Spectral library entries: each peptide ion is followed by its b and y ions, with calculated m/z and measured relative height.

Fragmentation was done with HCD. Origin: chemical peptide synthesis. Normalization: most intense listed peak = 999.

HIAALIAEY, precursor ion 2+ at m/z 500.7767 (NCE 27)
<peaks>
(182.081, 819) [y1]
(251.150, 130) [b2]
(310.200, 120) [b6 2+]
(311.124, 100) [y2]
(322.187, 70) [b3]
(345.719, 130) [b7 2+]
(382.161, 50) [y3]
(393.224, 170) [b4]
(506.309, 829) [b5]
(619.393, 999) [b6]
(690.430, 799) [b7]
(819.472, 480) [b8]
</peaks>

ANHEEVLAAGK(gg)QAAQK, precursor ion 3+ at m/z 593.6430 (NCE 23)
<peaks>
(147.113, 460) [y1]
(186.087, 120) [b2]
(275.171, 250) [y2]
(323.146, 180) [b3]
(340.654, 50) [b6 2+]
(346.208, 350) [y3]
(394.225, 250) [y6 2+]
(397.196, 190) [b7 2+]
(417.246, 350) [y4]
(422.735, 759) [y7 2+]
(432.714, 460) [b8 2+]
(452.189, 110) [b4]
(458.254, 999) [y8 2+]
(468.233, 250) [b9 2+]
(493.773, 539) [y9 2+]
(496.743, 60) [b10 2+]
(545.304, 509) [y5]
(550.315, 200) [y10 2+]
(581.231, 150) [b5]
(599.849, 80) [y11 2+]
(617.812, 340) [b11 2+]
(664.370, 100) [y12 2+]
(680.300, 639) [b6]
(681.842, 240) [b12 2+]
(717.360, 350) [b13 2+]
(728.891, 300) [y13 2+]
(752.879, 300) [b14 2+]
(787.442, 220) [y6]
(793.384, 649) [b7]
(797.421, 490) [y14 2+]
(816.908, 649) [b15 2+]
(844.464, 869) [y7]
(864.421, 839) [b8]
(915.501, 480) [y8]
(935.458, 440) [b9]
(986.538, 260) [y9]
(992.480, 90) [b10]
</peaks>

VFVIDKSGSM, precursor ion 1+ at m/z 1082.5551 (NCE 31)
<peaks>
(150.058, 20) [y1]
(247.144, 999) [b2]
(346.213, 959) [b3]
(459.297, 100) [b4]
(509.239, 340) [y5]
(574.324, 140) [b5]
(624.266, 400) [y6]
(702.419, 40) [b6]
(737.350, 270) [y7]
(789.451, 360) [b7]
(836.418, 80) [y8]
(846.472, 100) [b8]
(933.504, 80) [b9]
</peaks>

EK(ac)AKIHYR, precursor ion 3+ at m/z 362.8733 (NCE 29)
<peaks>
(175.119, 220) [y1]
(238.124, 509) [y3 2+]
(294.666, 190) [y4 2+]
(300.155, 20) [b2]
(338.182, 729) [y2]
(358.714, 300) [y5 2+]
(394.232, 629) [y6 2+]
(475.241, 999) [y3]
(479.285, 150) [y7 2+]
(588.325, 729) [y4]
(716.420, 80) [y5]
(787.457, 30) [y6]
</peaks>